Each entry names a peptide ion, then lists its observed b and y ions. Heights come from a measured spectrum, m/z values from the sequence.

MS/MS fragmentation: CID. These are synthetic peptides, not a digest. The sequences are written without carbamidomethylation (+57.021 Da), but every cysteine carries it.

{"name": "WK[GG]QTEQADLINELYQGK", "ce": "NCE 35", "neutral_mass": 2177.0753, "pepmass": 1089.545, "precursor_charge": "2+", "mz": [1974.956,1846.897,1749.865,1683.834,1621.807,1570.750,1520.759,1441.707,1391.717,1327.664,1263.658,1214.580,1192.621,1101.496,1077.594,1016.492,996.505,987.981,986.469,964.510,923.952,915.432,875.436,851.426,842.420,811.407,787.373,785.878,760.883,737.383,721.357,658.331,608.340,607.794,596.814,557.283,551.252,539.301,495.256,482.759,429.224,332.193], "abundance": [7.0,21.0,36.0,25.0,42.0,16.0,23.0,11.0,44.0,57.0,57.0,28.0,53.0,17.0,37.0,5.0,17.0,13.0,28.0,42.0,6.0,28.0,4.0,100.0,2.0,3.0,28.0,5.0,2.0,19.0,1.0,8.0,26.0,1.0,1.0,25.0,1.0,3.0,43.0,3.0,23.0,7.0], "label": ["b15","b14","y15","b13","y14","b12","y13","b11","y12","b10","y11","b9","y10","b8","y9","b16^2+","y16^2+","b15^2+","b7","y8","b14^2+","b6","y15^2+","y7","b13^2+","y14^2+","b5","b12^2+","y13^2+","y6","b11^2+","b4","y5","b9^2+","y10^2+","b3","b8^2+","y9^2+","y4","y8^2+","b2","y3"]}

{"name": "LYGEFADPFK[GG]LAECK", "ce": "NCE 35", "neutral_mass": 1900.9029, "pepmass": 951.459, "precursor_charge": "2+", "mz": [1755.805,1625.763,1595.774,1466.731,1439.699,1395.694,1292.630,1282.610,1221.593,1106.566,1040.472,1009.514,894.917,893.404,878.406,862.445,813.385,796.351,784.874,733.869,720.353,698.351,681.324,646.819,620.307,611.300,610.287,553.787,507.223,505.260,463.219,436.186,334.176,307.143,277.155], "abundance": [2.0,4.0,8.0,6.0,18.0,10.0,28.0,10.0,51.0,100.0,5.0,2.0,22.0,3.0,5.0,11.0,37.0,39.0,3.0,2.0,14.0,2.0,8.0,3.0,18.0,5.0,5.0,4.0,13.0,2.0,5.0,6.0,7.0,6.0,1.0], "label": ["b14","y13","b13","b12","y11","b11","y10","b10","y9","y8","b9","y7","y14^2+","b8","b14^2+","y6","y13^2+","b7","y12^2+","b12^2+","y11^2+","b11^2+","b6","y10^2+","y5","y9^2+","b5","y8^2+","y4","y7^2+","b4","y3","b3","y2","b2"]}

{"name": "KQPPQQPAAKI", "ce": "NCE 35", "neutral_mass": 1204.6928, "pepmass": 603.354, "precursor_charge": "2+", "mz": [1077.605,949.547,946.510,875.473,852.494,707.383,627.382,579.325,539.306,537.806,499.324,475.277,473.759,451.266,426.751,354.214,331.234,260.197,257.161], "abundance": [3.0,100.0,13.0,4.0,6.0,6.0,1.0,2.0,9.0,13.0,15.0,22.0,2.0,1.0,6.0,4.0,2.0,5.0,9.0], "label": ["y10","y9","b9","b8","y8","b6","y6","b5","y10^2+","b10^2+","y5","y9^2+","b9^2+","b4","y8^2+","b3","y3","y2","b2"]}

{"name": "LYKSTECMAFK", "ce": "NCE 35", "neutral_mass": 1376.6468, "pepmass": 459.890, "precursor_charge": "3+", "mz": [973.412,882.403,785.332,722.372,656.289,632.789,616.278,593.329,551.257,542.744,507.225,496.259,487.210,443.694,441.705,405.250,393.170,365.218,361.690,328.648,294.181,277.155,147.113], "abundance": [4.0,1.0,1.0,4.0,17.0,100.0,3.0,2.0,69.0,8.0,1.0,12.0,1.0,3.0,10.0,1.0,2.0,9.0,10.0,9.0,3.0,8.0,2.0], "label": ["y8","b7","y6","b6","y5","y10^2+","b10^2+","b5","y9^2+","b9^2+","b8^2+","y4","y8^2+","y7^2+","b7^2+","b3","y6^2+","y3","b6^2+","y5^2+","y2","b2","y1"]}

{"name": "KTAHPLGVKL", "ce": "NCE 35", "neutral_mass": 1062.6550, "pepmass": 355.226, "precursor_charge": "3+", "mz": [804.473,626.424,529.371,468.287,466.787,438.246,417.763,416.287,402.740,382.245,324.695,313.715,260.197,219.627,132.102], "abundance": [2.0,7.0,4.0,60.0,25.0,25.0,8.0,19.0,4.0,6.0,5.0,100.0,4.0,2.0,5.0], "label": ["b8","y6","y5","y9^2+","b9^2+","b4","y8^2+","y4","b8^2+","y7^2+","b6^2+","y6^2+","y2","b4^2+","y1"]}